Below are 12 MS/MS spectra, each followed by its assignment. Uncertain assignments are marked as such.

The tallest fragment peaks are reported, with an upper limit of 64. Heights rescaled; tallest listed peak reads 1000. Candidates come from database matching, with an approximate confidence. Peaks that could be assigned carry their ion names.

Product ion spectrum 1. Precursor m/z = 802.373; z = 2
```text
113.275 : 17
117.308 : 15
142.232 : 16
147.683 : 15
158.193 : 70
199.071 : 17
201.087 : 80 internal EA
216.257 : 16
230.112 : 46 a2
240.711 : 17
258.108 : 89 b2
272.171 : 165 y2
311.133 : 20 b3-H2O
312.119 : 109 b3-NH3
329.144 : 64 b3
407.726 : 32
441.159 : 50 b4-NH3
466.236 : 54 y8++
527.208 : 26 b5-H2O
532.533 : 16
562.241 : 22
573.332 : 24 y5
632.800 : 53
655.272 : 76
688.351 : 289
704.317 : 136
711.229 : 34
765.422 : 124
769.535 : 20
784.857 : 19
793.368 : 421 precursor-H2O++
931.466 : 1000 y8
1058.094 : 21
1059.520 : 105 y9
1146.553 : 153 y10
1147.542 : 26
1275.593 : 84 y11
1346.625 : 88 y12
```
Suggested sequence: QEAESQPC[Carbamidomethyl]TSTLPR (confident, 99%)
Modified residues: carbamidomethylation on C8
Bond coverage: 7 of 13

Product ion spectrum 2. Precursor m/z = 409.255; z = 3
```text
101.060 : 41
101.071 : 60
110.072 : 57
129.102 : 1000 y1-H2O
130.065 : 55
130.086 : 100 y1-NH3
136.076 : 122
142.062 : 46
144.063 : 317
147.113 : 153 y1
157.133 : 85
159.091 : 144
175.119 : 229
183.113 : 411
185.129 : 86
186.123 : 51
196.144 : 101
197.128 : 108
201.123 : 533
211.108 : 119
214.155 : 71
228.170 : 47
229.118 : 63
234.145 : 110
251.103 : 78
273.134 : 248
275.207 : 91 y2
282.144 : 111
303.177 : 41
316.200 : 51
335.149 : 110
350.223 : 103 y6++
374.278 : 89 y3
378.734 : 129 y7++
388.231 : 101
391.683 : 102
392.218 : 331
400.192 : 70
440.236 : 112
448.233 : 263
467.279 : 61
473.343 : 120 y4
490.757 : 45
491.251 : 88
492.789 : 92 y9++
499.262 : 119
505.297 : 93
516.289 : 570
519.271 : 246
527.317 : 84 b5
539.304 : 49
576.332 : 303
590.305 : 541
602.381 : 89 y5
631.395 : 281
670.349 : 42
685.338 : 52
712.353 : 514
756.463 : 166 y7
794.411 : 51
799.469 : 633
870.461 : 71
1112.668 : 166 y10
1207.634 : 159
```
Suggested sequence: LKDIGPEVVKK (probable, 90%)
Modified residues: none
Bond coverage: 9 of 10

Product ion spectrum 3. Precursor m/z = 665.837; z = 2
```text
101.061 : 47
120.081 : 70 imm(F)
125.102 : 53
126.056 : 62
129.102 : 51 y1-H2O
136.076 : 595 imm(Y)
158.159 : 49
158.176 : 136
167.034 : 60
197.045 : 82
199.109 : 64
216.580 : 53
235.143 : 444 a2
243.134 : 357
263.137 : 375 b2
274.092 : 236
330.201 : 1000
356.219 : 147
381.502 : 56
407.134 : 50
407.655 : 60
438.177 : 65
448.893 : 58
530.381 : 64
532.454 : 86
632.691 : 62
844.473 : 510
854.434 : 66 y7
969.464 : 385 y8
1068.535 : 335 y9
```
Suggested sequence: VYVDFEGINFK (probable, 90%)
Modified residues: none
Bond coverage: 3 of 10

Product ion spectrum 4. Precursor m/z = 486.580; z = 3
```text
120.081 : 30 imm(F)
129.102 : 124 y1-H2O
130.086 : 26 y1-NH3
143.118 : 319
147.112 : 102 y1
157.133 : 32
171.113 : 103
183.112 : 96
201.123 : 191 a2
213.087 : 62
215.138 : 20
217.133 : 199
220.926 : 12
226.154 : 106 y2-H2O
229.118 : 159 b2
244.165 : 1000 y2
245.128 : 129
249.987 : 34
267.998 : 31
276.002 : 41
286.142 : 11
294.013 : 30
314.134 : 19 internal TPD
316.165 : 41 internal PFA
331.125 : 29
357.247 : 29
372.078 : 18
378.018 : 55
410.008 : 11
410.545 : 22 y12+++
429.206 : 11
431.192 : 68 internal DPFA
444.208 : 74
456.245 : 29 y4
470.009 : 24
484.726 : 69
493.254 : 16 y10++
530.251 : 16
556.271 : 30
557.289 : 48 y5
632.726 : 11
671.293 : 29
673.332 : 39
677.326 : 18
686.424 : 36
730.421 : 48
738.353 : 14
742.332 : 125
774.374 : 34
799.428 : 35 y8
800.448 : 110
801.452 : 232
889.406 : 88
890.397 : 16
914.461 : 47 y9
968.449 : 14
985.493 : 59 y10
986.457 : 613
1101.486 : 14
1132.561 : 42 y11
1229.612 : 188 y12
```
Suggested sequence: LDPFADGGKTPDPK (confident, 99%)
Modified residues: none
Bond coverage: 9 of 13

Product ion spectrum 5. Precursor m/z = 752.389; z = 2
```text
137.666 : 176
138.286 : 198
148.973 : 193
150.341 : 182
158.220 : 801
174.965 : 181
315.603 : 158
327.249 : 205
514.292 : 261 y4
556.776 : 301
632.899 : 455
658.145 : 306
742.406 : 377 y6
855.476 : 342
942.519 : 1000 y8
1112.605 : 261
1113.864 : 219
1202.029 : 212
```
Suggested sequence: EDFGLSIDIPLER (probable, 90%)
Modified residues: none
Bond coverage: 3 of 12

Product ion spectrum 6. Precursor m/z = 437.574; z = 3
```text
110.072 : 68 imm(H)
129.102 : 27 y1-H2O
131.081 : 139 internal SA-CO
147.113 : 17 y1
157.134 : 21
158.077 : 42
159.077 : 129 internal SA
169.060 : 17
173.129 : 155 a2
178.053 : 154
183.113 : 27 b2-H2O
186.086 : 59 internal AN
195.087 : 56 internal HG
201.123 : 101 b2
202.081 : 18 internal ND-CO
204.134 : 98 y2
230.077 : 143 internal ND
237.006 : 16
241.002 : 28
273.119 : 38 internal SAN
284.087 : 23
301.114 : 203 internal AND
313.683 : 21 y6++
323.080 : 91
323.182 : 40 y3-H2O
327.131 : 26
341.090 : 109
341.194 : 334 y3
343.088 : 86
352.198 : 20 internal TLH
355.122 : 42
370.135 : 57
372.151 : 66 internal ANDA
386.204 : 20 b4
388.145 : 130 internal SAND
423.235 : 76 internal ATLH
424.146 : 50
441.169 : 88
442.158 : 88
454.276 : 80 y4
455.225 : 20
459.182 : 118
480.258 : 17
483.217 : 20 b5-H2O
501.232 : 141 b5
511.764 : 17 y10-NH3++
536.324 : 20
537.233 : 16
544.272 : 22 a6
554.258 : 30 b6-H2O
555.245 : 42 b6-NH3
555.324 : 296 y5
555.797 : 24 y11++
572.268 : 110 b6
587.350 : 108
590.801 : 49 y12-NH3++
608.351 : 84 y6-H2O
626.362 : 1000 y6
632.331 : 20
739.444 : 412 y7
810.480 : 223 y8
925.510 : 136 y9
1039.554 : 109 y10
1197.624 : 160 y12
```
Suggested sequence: ISANDAIATLHGK (confident, 99%)
Modified residues: none
Bond coverage: 12 of 12

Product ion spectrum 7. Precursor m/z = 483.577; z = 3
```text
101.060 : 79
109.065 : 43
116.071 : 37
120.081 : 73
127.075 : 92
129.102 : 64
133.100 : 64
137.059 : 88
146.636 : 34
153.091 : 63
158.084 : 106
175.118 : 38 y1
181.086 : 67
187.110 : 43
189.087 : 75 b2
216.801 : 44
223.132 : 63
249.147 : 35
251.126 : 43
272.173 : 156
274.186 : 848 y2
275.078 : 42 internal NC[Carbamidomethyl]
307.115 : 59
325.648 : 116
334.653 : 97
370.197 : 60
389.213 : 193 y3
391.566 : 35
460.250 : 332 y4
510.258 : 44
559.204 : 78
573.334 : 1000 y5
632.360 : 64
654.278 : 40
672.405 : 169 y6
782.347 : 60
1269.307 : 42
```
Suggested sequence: STNLNC[Carbamidomethyl]SVIADVR (confident, 99%)
Modified residues: carbamidomethylation on C6
Bond coverage: 7 of 12

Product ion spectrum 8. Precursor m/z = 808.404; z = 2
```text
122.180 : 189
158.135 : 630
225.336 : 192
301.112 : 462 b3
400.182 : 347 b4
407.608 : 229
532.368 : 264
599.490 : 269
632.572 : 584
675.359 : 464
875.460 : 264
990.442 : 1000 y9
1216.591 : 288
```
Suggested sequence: NDAVILPSC[Carbamidomethyl]VEAEAK (possible, 60%)

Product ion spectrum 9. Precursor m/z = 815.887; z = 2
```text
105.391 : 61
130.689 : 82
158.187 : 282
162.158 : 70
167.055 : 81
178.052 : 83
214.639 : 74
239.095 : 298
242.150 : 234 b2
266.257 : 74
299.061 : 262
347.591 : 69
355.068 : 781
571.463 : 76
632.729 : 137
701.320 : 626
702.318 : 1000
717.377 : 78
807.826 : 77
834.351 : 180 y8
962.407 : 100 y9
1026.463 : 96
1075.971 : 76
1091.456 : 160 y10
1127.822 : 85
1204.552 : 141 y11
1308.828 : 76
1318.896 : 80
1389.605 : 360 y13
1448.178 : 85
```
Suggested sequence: LQGQLEQGDDTAAER (probable, 90%)
Modified residues: none
Bond coverage: 5 of 14

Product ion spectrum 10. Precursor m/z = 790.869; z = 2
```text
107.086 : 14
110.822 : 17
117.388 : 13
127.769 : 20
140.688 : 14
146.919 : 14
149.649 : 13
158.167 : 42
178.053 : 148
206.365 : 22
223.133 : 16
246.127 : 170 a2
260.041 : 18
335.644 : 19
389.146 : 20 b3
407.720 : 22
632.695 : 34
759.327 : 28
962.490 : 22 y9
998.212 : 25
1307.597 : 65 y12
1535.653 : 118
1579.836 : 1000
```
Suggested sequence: C[Carbamidomethyl]IDTESLC[Carbamidomethyl]VVAGEK (possible, 60%)

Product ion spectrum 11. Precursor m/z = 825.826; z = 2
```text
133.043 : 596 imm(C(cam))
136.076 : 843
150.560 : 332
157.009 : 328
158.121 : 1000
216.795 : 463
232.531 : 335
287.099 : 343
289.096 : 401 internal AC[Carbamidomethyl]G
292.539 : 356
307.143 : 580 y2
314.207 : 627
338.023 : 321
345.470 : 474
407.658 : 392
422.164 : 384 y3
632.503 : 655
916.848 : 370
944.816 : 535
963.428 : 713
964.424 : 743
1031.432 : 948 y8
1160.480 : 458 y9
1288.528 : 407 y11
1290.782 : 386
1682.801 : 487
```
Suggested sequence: MAC[Carbamidomethyl]GAEFSMIMDC[Carbamidomethyl]K (probable, 90%)
Modified residues: carbamidomethylation on C3 and carbamidomethylation on C13
Bond coverage: 5 of 13

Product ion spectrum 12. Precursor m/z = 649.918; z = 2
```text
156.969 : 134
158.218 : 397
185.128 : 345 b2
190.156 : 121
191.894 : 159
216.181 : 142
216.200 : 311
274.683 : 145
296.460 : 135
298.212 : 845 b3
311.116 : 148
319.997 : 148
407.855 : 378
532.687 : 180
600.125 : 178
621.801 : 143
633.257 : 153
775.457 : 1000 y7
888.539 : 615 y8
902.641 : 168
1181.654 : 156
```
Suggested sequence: ALLLLTSDVLLK (probable, 90%)
Modified residues: none
Bond coverage: 4 of 11

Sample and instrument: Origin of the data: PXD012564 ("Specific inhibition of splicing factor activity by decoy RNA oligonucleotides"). Organism: Homo sapiens. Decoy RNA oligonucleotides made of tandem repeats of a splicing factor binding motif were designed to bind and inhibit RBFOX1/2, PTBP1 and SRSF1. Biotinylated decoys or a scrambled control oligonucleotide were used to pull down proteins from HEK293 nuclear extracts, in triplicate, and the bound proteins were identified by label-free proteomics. The peptides result from digestion with trypsin. For these measurements the instrument was Q Exactive. These are deconvoluted peaks, so an ion of higher charge, the precursor included, can appear at its 1+ m/z.